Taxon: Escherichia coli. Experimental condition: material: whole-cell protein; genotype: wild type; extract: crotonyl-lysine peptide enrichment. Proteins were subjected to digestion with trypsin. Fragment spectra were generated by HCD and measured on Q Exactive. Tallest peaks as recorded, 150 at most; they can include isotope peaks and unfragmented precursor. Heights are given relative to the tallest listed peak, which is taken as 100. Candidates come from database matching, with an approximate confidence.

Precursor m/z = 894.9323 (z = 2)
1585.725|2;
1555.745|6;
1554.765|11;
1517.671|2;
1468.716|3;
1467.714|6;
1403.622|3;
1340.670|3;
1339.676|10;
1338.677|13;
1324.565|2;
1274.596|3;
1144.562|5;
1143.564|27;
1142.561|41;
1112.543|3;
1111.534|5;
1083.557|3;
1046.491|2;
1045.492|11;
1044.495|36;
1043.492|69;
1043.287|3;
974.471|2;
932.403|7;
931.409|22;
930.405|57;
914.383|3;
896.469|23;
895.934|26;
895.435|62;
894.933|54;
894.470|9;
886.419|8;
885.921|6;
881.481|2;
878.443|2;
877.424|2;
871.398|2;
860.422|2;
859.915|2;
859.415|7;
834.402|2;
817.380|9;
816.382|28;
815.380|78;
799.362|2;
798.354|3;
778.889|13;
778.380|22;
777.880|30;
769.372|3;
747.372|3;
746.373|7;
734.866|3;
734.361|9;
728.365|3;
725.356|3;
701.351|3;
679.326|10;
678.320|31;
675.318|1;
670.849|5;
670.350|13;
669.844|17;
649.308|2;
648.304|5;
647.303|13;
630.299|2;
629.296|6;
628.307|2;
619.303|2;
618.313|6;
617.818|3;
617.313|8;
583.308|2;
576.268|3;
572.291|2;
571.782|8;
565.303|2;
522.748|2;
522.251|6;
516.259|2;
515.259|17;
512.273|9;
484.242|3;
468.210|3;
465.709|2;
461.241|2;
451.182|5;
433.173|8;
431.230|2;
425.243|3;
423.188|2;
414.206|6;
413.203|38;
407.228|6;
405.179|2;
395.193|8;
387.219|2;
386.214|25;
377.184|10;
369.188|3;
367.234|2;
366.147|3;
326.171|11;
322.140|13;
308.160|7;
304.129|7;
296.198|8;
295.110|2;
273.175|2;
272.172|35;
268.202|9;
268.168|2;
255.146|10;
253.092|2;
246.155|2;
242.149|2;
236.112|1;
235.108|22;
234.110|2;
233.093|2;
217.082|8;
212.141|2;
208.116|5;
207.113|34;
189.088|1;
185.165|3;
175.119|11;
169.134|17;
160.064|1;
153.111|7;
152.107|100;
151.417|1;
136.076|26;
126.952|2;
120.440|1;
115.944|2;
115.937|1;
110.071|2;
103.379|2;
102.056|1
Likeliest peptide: AYSEK[Crotonyl]VIDHYENPR, confident, 99%
Modified residues: crotonylation on K5 | Molecular formula: C80H117N21O26 | Mass error: +1.2 ppm | Backbone bonds with an ion: 13 of 13 | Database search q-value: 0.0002 | Protein: Iron-sulfur cluster assembly scaffold protein IscU (iscU, P0ACD6) | Residues: 2-15 | Order not shown by the fragments: none
Interpreted peaks: 175.119: y1 +R | 272.172: y2 +P | 386.214: y3 +N | 515.259: y4 +E | 678.320: y5 +Y | 815.380: y6 +H | 930.405: y7 +D | 465.709: y7^2 | 1043.492: y8 +I | 522.251: y8^2 | 1142.561: y9 +V | 571.782: y9^2 | 1338.677: y10 +K[Crotonyl] | 669.844: y10^2 | 1467.714: y11 +E | 734.361: y11^2 | 1554.765: y12 +S | 777.880: y12^2 | 859.415: y13^2 +Y | 235.108: b2 +AY | 322.140: b3 +S | 451.182: b4 +E | 647.303: b5 +K[Crotonyl] | 746.373: b6 +V | 974.471: b8 +ID | 1111.534: b9 +H | 1274.596: b10 +Y | 1517.671: b12 +EN | 255.146: y2-17 | 369.188: y3-17 | 798.354: y6-17 | 725.356: y11-18^2 | 769.372: y12-17^2 | 304.129: b3-18 | 433.173: b4-18 | 629.296: b5-18 | 728.365: b6-18 | 207.113: a2 | 423.188: a4 | 885.921: prec-18^2 | 886.419: prec-17^2 | 894.933: prec^2 | 189.088: int SE-28 | 217.082: int SE | 253.092: int DH | 268.202: int K[Crotonyl]V-28 | 296.198: int K[Crotonyl]V | 308.160: int EK[Crotonyl]-18 | 326.171: int EK[Crotonyl] | 395.193: int SEK[Crotonyl]-18 | 407.228: int EK[Crotonyl]V-18 | 413.203: int SEK[Crotonyl] | 425.243: int EK[Crotonyl]V | 512.273: int SEK[Crotonyl]V | 576.268: int YSEK[Crotonyl] | 102.056: Imm-E | 110.071: Imm-H | 136.076: Imm-Y | 208.116: a2 M+1 | 236.112: b2 M+1 | 273.175: y2 M+1 | 387.219: y3 M+1 | 414.206: int SEK[Crotonyl] M+1 | 516.259: y4 M+1 | 522.748: y8^2 M+1 | 630.299: b5-18 M+1 | 648.304: b5 M+1 | 649.308: b5 M+2 | 670.350: y10^2 M+1 | 670.849: y10^2 M+2 | 679.326: y5 M+1 | 734.866: y11^2 M+1 | 747.372: b6 M+1 | 778.380: y12^2 M+1 | 799.362: y6-17 M+1 | 816.382: y6 M+1 | 817.380: y6 M+2 | 859.915: y13^2 M+1 | 860.422: y13^2 M+2 | 895.435: prec^2 M+1 | 895.934: prec^2 M+2 | 931.409: y7 M+1 | 1044.495: y8 M+1 | 1045.492: y8 M+2 | 1046.491: y8 M+3 | 1112.543: b9 M+1 | 1143.564: y9 M+1 | 1144.562: y9 M+2 | 1339.676: y10 M+1 | 1340.670: y10 M+2 | 1468.716: y11 M+1